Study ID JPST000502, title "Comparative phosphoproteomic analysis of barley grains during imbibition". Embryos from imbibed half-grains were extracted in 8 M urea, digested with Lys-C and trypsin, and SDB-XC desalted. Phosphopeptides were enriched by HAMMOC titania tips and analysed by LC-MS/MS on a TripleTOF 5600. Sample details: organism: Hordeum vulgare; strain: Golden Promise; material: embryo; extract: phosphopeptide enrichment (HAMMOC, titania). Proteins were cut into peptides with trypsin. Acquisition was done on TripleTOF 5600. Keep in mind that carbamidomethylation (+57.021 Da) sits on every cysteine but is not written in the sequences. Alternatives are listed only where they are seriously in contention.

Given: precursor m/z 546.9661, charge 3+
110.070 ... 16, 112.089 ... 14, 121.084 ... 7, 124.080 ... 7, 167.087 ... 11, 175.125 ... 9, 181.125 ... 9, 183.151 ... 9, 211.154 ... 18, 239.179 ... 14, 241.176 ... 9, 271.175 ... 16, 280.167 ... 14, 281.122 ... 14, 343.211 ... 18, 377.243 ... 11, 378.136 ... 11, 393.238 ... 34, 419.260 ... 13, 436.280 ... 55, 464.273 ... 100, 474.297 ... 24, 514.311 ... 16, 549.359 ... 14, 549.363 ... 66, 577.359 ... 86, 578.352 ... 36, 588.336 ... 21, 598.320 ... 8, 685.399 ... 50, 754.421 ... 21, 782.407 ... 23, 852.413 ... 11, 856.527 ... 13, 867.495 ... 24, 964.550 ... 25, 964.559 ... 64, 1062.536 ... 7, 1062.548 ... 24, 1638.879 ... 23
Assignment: RVHAIPLS(ph)PNSVLR
Confidence in the match: 0.99
PTMs: phosphorylation on S8; Formula: C69H120N23O21P; Mass error: -0.1 ppm; Bond coverage: 7 of 13; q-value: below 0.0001; Observed mass: 1637.876 Da; Order not shown by the fragments: R1-H3, P6-L7, S11-R14
Annotated peaks:
- 464.27: b4+
- 577.36: b5+
- 549.36: a5+
- 964.56: y9-H3PO4+
- 436.28: a4+
- 685.40: y6+
- 393.24: b3+
- 867.50: y8-H3PO4+
- 474.30: y4+
- 1638.88: precursor+
- 588.34: y5+
- 754.42: y7-H3PO4+
- 110.07: H immonium
- 271.18: y2-NH3+
- 514.31: precursor-H3PO4+++
- 112.09: R-NH3 immonium
- 856.53: b8-H3PO4+
- 852.41: y7+
- 1062.54: y9+